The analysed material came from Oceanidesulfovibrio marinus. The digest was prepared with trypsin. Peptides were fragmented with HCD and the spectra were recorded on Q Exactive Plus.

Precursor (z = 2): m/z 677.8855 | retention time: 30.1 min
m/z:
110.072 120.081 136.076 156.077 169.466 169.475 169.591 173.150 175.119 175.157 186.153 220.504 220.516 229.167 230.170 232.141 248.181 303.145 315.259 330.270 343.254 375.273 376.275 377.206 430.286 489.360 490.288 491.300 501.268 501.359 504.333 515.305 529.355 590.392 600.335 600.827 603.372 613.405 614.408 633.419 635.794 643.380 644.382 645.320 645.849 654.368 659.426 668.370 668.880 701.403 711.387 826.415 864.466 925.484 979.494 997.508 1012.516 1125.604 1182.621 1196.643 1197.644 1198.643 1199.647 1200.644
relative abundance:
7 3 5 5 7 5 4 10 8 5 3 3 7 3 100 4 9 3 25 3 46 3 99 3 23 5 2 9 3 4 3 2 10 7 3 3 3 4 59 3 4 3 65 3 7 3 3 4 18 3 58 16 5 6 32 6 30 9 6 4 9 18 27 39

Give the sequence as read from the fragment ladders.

With m/z 677.8855 and charge 2+, the precursor has a neutral mass of 1353.756 Da.

y series (read from the C-terminus; start 19.018, water plus a proton):
y1 376.275: +357.257 = K(+229.16)
y2 491.300: +115.025 = D
y3 654.368: +163.068 = Y
y4 711.387: +57.019 = G
y5 826.415: +115.028 = D
y6 925.484: +99.069 = V
y7 1012.516: +87.032 = S
Subtracting the last y ion from MH+: 342.25 = L/I with the terminal +229.16

b series read N-terminus first; origin at a proton (1.007):
b1 343.254: +342.247 = L/I with the terminal +229.16
b2 430.286: +87.032 = S
b3 529.355: +99.069 = V
b4 644.382: +115.027 = D
b5 701.403: +57.021 = G
b6 864.466: +163.063 = Y
b7 979.494: +115.028 = D
From: last b ion; to: whole peptide (MH+ - H2O); difference: 357.26 = K(+229.16)

Matched peptide: [TMT6plex]-LSVDGYDK[TMT6plex]. Calculated mass: 1353.755 Da. The ladders do not distinguish L from I.

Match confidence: 99%
Fragment assignments:
* 230.17 = cleaved tag
* 376.28 = y1
* 644.38 = b4
* 711.39 = y4
* 343.25 = b1
* 979.49 = b7
* 1012.52 = y7
* 315.26 = a1
* 430.29 = b2
* 668.88 = precursor-H2O^2+
* 826.42 = y5
* 529.36 = b3
* 491.30 = y2
* 925.48 = y6
* 864.47 = b6
* 136.08 = imm Y
* 501.36 = a3
* 654.37 = y3
* 701.40 = b5